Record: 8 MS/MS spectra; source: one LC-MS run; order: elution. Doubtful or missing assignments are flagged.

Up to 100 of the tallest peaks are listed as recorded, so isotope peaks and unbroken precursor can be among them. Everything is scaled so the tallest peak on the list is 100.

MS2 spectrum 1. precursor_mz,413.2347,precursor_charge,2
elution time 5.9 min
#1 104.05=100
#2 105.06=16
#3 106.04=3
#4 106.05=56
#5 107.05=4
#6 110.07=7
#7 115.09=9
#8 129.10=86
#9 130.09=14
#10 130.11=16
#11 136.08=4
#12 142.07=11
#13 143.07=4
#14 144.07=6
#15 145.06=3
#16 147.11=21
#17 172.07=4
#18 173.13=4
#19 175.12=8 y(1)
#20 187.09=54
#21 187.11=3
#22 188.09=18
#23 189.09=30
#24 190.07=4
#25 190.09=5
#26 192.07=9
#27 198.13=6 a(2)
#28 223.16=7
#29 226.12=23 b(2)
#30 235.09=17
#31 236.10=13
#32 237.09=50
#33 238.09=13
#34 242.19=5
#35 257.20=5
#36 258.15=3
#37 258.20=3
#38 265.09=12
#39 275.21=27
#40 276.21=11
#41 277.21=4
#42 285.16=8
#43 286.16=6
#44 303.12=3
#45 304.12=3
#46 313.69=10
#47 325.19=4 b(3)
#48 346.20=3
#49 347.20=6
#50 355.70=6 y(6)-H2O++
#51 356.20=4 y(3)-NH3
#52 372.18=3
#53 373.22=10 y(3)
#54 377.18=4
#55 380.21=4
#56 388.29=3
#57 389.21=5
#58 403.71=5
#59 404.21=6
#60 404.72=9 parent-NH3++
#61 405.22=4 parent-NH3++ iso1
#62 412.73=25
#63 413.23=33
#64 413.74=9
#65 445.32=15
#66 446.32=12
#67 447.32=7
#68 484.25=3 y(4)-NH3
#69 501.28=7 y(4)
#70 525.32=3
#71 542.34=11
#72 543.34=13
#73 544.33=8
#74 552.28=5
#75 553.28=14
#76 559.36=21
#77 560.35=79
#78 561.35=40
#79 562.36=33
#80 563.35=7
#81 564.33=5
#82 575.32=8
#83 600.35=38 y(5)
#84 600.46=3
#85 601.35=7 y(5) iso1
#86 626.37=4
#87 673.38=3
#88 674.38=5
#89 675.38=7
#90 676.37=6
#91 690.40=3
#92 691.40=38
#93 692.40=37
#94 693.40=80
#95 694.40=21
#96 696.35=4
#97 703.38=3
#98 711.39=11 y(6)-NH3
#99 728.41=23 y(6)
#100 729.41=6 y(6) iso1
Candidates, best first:
1) PQVQPTR 60%
2) anything else 40%

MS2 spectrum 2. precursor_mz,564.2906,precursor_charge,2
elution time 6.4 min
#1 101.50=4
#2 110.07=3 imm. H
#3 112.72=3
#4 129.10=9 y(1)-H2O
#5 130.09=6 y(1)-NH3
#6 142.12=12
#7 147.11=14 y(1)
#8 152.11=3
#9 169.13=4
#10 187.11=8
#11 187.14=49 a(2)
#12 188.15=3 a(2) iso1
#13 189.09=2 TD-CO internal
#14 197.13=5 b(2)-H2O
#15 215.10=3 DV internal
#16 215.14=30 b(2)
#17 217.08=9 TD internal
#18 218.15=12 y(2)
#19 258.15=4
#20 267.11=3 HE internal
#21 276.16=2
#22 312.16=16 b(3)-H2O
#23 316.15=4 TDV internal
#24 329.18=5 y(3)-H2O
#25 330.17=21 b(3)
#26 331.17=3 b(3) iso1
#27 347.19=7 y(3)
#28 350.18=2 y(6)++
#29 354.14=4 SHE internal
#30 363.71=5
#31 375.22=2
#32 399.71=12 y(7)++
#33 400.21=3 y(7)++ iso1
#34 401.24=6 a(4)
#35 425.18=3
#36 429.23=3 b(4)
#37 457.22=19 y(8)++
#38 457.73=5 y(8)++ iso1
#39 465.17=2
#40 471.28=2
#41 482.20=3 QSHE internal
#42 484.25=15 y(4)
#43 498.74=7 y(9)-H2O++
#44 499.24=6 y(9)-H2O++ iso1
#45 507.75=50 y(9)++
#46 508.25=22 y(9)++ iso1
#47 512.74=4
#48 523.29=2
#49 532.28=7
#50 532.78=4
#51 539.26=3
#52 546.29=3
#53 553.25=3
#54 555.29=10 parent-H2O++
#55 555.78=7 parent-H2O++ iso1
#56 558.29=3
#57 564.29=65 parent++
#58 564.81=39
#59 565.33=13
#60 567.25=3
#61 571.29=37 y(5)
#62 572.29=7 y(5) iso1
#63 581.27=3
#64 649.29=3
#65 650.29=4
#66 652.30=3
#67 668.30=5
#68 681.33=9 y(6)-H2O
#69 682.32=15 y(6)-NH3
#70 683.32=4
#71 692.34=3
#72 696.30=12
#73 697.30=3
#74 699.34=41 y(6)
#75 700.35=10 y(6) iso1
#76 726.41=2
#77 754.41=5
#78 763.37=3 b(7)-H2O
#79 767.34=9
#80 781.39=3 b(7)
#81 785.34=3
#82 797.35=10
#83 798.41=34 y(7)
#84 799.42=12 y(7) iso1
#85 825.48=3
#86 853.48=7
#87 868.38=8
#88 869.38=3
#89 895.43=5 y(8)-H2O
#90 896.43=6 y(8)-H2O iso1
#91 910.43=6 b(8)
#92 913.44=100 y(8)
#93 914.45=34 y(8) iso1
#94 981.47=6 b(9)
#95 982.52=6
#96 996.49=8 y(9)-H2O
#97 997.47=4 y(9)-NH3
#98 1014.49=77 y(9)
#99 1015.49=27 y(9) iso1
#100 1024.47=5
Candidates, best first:
1) ITDVQSHEAK 99%
Modifications: none
Calculated mass: 1126.5619 Da
Backbone bonds with an ion: 9 of 9
Protein match: Thioredoxin reductase (DEACI_2540, A0A8S0X5R1)
Position in protein: 93-102
Protein's organism: Acididesulfobacillus acetoxydans

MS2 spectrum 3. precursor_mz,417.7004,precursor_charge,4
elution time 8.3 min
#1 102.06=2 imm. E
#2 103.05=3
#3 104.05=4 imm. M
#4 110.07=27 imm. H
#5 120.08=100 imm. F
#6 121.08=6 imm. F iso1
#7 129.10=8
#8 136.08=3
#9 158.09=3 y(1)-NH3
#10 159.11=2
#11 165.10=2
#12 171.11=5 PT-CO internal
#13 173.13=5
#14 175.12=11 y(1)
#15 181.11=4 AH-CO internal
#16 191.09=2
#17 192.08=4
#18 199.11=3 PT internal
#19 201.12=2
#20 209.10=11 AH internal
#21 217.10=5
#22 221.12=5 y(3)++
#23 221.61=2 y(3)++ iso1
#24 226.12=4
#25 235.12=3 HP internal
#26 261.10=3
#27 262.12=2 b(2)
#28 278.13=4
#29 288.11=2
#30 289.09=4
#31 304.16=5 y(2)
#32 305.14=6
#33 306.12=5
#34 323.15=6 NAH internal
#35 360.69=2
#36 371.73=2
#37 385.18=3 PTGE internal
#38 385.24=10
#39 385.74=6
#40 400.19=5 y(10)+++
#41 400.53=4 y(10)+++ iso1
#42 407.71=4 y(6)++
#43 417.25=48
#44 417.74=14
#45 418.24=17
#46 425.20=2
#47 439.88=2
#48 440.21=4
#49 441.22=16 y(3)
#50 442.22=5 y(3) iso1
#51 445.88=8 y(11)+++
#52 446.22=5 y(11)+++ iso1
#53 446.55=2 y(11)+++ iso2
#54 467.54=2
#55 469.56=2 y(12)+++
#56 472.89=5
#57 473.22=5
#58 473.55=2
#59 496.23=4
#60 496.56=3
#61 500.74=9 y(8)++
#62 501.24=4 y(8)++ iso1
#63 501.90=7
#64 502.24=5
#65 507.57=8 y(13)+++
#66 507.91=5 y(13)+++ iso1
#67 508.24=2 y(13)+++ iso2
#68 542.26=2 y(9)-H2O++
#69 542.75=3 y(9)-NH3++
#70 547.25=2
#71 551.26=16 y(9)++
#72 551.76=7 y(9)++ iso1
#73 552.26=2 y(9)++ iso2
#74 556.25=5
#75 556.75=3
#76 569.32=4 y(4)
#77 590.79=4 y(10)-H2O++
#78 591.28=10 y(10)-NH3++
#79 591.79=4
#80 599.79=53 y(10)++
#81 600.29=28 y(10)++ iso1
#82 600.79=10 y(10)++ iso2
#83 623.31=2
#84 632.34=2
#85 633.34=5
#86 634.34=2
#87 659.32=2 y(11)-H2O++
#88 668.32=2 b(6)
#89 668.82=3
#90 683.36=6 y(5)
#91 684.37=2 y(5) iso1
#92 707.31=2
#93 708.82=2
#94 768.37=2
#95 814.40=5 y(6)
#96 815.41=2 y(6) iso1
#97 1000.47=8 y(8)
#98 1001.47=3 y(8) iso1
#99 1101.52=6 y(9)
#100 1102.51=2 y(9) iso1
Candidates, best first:
1) FNAHPTGEMNKHER 99%
Modifications: none
Calculated mass: 1666.7634 Da
Backbone bonds with an ion: 12 of 13
Protein match: succinate dehydrogenase (DEACI_2531, A0A8S0WZ93)
Position in protein: 186-199
Protein's organism: Acididesulfobacillus acetoxydans

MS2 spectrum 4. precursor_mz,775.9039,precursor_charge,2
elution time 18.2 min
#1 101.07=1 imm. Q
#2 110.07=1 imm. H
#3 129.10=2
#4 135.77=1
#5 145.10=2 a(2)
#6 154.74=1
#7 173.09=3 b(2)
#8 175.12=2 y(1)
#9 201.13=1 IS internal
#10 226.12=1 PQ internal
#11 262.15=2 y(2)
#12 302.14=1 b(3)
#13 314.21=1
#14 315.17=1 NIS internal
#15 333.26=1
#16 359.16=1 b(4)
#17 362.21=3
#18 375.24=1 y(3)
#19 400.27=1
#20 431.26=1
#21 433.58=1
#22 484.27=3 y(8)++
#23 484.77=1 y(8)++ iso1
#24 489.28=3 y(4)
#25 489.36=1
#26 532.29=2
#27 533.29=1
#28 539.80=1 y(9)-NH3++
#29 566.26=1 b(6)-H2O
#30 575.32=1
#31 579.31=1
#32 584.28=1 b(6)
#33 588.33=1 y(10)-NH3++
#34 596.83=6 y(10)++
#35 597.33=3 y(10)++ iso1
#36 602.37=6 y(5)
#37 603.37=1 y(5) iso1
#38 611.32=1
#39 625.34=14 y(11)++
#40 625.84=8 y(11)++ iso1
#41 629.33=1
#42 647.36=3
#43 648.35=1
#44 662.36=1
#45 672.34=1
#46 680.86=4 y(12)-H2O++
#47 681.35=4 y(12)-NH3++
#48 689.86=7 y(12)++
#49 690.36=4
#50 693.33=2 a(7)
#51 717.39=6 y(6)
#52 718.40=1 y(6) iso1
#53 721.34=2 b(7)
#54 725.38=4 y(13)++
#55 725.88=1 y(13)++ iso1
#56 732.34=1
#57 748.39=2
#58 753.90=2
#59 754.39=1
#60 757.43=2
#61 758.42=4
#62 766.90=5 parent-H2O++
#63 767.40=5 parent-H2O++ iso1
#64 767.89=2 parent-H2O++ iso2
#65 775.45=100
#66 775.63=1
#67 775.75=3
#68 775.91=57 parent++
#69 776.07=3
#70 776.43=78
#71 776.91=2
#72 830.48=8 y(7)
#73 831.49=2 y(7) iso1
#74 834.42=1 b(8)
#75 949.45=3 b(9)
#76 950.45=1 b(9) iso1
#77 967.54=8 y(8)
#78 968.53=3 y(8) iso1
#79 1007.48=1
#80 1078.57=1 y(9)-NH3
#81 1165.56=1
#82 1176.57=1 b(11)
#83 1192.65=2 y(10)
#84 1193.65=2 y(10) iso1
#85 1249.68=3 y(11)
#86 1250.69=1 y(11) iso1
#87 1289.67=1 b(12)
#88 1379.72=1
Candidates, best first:
1) TAEGPQHLDINISR 99%
Modifications: none
Calculated mass: 1549.7849 Da
Backbone bonds with an ion: 12 of 13
Protein match: Chaperone protein DnaK (dnaK, A0A8S0WDN3)
Position in protein: 260-273
Protein's organism: Acididesulfobacillus acetoxydans

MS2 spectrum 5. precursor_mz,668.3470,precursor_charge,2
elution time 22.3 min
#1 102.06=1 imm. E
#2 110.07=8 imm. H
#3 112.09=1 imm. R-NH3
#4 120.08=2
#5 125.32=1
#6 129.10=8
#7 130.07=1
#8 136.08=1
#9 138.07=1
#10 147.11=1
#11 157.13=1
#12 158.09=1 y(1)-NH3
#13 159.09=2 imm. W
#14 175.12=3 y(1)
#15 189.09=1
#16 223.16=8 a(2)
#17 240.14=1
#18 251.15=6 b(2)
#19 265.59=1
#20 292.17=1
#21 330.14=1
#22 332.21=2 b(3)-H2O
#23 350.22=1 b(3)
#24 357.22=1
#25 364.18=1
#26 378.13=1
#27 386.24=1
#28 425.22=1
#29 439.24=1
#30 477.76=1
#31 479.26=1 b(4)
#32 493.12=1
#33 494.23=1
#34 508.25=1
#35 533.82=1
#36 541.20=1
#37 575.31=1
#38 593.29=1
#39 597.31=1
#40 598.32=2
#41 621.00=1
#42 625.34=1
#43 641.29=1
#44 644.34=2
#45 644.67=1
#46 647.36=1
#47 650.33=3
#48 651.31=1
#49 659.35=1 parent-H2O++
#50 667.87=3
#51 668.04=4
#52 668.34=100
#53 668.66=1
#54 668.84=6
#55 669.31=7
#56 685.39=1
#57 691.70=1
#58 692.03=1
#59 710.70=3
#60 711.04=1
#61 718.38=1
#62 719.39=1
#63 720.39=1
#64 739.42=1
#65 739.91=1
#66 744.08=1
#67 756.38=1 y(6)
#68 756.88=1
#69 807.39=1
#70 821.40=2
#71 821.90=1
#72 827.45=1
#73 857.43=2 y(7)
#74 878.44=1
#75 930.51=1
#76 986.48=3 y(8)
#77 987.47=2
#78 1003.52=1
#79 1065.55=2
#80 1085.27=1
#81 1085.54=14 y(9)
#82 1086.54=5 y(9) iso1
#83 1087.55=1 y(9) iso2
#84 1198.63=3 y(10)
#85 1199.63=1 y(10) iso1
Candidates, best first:
1) HIVETWLN(-17.03)NAR 35%
2) HIVETWLNN(-17.03)AR 35%
3) anything else 30%

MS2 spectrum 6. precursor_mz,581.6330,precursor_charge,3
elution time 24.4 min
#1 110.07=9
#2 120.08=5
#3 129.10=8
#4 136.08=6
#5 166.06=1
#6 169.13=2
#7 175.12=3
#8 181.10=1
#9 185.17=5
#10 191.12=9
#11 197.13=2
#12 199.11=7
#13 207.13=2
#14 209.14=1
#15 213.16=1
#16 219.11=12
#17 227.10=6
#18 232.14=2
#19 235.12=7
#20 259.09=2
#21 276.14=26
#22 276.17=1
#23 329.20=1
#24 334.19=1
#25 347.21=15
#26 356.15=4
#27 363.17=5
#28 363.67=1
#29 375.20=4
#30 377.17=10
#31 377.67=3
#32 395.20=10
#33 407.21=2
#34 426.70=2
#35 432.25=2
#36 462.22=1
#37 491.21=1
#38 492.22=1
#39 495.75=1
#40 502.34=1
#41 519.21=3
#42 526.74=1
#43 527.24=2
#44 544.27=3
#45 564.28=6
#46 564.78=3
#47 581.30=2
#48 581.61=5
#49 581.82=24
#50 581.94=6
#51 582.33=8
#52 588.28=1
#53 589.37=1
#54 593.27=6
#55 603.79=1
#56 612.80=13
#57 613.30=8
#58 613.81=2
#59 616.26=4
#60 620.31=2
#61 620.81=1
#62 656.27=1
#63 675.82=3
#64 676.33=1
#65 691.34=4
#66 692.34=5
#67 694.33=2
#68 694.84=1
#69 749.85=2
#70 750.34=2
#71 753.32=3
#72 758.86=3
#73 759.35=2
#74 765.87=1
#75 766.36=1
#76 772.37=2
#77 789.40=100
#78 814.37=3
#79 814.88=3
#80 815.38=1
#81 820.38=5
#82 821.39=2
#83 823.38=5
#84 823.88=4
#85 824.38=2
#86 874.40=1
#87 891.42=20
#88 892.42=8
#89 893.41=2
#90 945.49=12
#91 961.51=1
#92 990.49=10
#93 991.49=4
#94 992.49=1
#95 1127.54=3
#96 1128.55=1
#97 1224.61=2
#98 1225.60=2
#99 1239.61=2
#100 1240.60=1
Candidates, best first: not identified

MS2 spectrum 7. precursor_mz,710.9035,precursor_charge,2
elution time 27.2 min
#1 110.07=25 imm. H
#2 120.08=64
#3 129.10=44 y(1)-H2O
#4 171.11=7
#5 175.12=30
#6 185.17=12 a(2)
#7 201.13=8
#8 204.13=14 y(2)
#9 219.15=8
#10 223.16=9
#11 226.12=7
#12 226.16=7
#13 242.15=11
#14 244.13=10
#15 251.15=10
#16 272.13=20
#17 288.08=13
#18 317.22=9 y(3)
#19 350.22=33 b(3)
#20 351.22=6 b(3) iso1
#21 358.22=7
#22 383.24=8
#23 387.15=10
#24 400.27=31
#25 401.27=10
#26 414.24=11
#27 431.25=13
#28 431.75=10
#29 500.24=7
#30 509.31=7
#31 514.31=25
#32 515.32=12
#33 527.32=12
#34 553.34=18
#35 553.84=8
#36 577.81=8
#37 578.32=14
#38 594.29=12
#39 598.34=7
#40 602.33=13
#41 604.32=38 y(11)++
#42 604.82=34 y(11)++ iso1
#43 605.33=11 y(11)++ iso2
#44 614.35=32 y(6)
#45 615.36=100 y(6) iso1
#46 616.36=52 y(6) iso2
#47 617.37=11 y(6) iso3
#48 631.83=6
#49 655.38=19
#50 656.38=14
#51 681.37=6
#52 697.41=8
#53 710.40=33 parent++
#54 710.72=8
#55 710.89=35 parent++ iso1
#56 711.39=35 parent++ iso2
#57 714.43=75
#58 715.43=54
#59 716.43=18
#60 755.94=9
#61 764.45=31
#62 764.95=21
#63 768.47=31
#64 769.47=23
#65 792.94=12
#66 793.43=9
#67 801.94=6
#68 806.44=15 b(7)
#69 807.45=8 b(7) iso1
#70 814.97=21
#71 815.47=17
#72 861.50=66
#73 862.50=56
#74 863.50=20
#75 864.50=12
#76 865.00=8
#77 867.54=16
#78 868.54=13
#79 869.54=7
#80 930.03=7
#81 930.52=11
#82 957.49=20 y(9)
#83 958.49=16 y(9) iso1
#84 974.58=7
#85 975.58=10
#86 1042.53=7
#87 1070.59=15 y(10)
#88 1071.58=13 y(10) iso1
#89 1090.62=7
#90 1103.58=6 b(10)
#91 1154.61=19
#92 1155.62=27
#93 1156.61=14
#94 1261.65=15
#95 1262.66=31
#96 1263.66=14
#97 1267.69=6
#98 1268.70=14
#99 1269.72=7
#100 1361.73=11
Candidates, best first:
1) VIHIDIDPAEIGK with an M+1 precursor 99%
Modifications: none
Calculated mass: 1418.7769 Da
Backbone bonds with an ion: 6 of 12
Protein match: Acetolactate synthase (DEACI_2331, A0A8S0WP40)
Position in protein: 311-323
Protein's organism: Acididesulfobacillus acetoxydans

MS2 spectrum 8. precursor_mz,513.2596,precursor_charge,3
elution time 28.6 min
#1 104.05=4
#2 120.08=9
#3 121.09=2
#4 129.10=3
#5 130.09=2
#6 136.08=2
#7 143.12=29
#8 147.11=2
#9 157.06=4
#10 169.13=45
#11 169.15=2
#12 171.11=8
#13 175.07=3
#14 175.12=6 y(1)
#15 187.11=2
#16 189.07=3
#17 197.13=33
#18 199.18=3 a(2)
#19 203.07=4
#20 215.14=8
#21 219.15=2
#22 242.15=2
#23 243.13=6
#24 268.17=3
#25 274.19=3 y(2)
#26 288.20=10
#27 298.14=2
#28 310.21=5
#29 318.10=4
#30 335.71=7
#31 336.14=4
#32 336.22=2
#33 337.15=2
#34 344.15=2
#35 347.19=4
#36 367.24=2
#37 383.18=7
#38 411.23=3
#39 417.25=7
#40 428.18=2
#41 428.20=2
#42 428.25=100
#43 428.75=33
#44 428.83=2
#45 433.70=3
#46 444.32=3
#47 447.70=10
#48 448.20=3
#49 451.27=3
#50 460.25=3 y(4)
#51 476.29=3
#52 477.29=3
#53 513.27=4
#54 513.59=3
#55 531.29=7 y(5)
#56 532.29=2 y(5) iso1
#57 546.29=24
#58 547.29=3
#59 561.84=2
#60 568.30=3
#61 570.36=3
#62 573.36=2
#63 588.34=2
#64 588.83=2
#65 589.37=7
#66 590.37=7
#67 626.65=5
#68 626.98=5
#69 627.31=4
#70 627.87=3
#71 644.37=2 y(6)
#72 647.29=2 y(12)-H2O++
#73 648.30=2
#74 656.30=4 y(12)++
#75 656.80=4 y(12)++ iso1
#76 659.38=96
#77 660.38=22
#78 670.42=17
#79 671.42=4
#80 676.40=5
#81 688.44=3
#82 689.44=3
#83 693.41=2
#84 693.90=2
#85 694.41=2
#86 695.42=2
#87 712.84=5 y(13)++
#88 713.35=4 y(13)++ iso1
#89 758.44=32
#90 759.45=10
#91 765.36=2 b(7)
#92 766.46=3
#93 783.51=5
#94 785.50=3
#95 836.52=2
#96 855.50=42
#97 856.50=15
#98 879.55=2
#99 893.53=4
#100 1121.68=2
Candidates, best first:
1) ILSGLQDEIAGEVR, carrying a calcium ion in place of two protons (+37.947 Da) at an undetermined site 40%
2) anything else 60%

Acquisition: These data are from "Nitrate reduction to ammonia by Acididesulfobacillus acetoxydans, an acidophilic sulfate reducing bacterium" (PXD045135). Sampled organism(s): Acididesulfobacillus acetoxydans. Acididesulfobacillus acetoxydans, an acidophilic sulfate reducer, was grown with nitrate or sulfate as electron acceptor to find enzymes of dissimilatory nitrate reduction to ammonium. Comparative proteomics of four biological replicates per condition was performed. Sample conditions: strain: DSM 29876; material: cells; medium: anoxic basal medium with glycerol and yeast extract; time: mid-exponential phase; treatment: nitrate as electron acceptor (20 mM nitrate). The peptides result from digestion with trypsin. Setup: Orbitrap Exploris 480, HCD.